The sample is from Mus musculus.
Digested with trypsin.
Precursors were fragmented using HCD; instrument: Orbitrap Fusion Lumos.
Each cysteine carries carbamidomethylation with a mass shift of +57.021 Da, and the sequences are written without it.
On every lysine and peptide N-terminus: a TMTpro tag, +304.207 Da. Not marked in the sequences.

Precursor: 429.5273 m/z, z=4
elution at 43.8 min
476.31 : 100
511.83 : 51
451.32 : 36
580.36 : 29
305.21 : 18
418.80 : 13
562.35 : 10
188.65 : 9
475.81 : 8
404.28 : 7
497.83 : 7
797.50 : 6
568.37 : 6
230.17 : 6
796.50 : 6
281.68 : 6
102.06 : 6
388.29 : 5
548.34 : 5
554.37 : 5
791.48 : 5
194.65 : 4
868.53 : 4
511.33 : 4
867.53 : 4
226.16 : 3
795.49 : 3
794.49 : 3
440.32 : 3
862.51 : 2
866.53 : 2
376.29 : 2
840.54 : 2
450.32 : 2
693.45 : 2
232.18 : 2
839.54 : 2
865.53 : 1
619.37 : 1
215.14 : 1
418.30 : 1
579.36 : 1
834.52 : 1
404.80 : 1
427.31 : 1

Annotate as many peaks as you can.
102.06 (imm E), 226.16 (y1++), 281.68 (y2-H2O++), 305.21 (intact tag), 376.29 (a1), 404.28 (b1), 418.80 (b2++), 451.32 (y1), 476.31 (b3++), 511.83 (b4++), 548.34 (int(KD)), 562.35 (y2-H2O), 568.37 (b5++), 580.36 (y2), 619.37 (int(KDA)), 693.45 (y3)

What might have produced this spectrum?
VKDALEK
Confidence: confident, 99%

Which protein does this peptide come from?
Myosin-6 (Myh6, Q02566), residues 861 to 867; it is shared, with other genes numbering 1.

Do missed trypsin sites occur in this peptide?
1 missed, following K2.

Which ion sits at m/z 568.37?
The signal at m/z 568.37 is annotated b5++: the first 5 residues (VKDAL), charge 2+.

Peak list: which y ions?
y1, y2 and y3.